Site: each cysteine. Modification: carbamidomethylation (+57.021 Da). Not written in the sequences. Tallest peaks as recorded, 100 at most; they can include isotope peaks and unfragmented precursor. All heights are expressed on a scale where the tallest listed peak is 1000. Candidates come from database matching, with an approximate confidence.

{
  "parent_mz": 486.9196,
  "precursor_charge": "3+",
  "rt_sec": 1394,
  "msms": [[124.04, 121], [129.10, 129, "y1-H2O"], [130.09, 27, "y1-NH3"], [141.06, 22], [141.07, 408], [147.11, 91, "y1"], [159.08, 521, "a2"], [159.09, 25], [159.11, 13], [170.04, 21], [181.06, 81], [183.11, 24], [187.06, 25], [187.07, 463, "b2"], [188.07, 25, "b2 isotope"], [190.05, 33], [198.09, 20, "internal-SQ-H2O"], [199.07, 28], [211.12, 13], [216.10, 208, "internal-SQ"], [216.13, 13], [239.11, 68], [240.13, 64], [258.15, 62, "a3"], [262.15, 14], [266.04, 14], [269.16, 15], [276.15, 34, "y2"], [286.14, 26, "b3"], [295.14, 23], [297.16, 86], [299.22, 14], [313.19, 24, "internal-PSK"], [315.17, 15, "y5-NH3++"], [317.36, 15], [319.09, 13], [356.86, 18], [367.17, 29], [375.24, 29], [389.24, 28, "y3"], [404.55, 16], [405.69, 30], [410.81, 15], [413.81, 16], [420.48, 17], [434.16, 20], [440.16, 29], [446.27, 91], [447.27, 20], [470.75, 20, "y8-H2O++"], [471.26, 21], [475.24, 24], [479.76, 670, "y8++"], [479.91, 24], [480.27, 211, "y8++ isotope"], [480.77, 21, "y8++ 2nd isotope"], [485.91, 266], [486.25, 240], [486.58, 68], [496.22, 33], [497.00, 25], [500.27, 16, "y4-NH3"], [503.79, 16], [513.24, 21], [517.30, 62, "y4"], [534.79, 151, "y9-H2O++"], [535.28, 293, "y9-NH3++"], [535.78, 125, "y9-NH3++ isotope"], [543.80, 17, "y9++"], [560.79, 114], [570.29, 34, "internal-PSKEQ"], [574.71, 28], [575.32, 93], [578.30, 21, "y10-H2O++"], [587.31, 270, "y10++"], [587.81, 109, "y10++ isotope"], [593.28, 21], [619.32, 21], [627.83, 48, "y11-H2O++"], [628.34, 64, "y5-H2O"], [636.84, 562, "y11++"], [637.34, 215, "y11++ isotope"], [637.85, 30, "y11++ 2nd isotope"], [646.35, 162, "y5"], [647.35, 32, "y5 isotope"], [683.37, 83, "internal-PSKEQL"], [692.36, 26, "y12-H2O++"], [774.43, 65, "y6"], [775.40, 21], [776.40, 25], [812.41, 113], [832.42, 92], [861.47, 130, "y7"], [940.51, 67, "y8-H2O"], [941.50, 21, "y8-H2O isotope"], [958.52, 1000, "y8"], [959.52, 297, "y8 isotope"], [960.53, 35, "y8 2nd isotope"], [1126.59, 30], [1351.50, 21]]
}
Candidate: GEVSQPSKEQLEK
ID confidence: 99%
Runners-up: -
Molecular formula: C61H103N17O24; Theoretical neutral mass: 1457.7362 Da; Precursor mass error: +0.5 ppm; Intensity explained: 70%; Bonds covered: 11 of 12; Protein match: Partner of Y14 and mago (PYM1, Q9BRP8); Protein positions: 174-186; Order taken from the database: G1-E2

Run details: Taxonomy: Homo sapiens. Precursors were fragmented using HCD.